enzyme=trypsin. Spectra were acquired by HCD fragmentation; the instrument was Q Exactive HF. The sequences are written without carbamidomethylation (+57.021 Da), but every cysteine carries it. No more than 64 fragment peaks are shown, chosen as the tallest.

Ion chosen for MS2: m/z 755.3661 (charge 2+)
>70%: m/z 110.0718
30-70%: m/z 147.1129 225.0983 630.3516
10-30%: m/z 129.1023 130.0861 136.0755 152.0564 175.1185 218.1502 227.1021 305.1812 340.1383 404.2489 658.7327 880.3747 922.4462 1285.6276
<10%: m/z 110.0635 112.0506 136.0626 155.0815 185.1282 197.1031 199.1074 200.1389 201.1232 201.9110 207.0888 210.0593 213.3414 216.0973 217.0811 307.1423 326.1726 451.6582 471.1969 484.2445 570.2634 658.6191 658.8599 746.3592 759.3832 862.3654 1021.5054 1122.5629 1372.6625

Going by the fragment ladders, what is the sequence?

The precursor has m/z 755.3661 and charge 2+, which gives a neutral mass of 1508.718 Da.

y ions: C-terminus first, starting mass water plus a proton (19.018):
y1 147.1129: +128.0951 = K
y2 218.1502: +71.0373 = A
y3 305.1812: +87.0310 = S
y4 404.2489: +99.0677 = V
y6 630.3516: +226.1027 = perhaps E + P (order unknown)
y7 759.3832: +129.0316 = E
y8 922.4462: +163.0630 = Y
y9 1021.5054: +99.0592 = V
y10 1122.5629: +101.0575 = T
y11 1285.6276: +163.0647 = Y
y12 1372.6625: +87.0349 = S
Subtracting the last y ion from MH+: 137.06 = H

b fragments, read from the N-terminus, starting with one proton (1.007):
b2 225.0983: +224.0910 = perhaps H + S (order unknown)
b ion 880.3747: +655.2764 = a stretch of undetermined residues

Together the steps give HSYTVYE[gap 226.1027]VSAK, with each open stretch written as its mass.

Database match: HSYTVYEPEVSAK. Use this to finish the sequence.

226.1027 = PE (calculated 226.095)
The whole peptide comes to 1508.715 Da, against 1508.718 measured.

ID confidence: very strong, 99%
Matched peaks:
110.07,immonium H
129.10,y1-H2O
130.09,y1-NH3
136.08,immonium Y
147.11,y1
197.10,a2
199.11,internal EP-CO
200.14,y2-H2O
201.12,y2-NH3
207.09,b2-H2O
218.15,y2
225.10,b2
227.10,internal EP
305.18,y3
326.17,internal PEV
404.25,y4
471.20,b4-H2O
570.26,b5-H2O
630.35,y6
746.36,prec-H2O++
759.38,y7
862.37,b7-H2O
880.37,b7
922.45,y8
1021.51,y9
1122.56,y10
1285.63,y11
1372.66,y12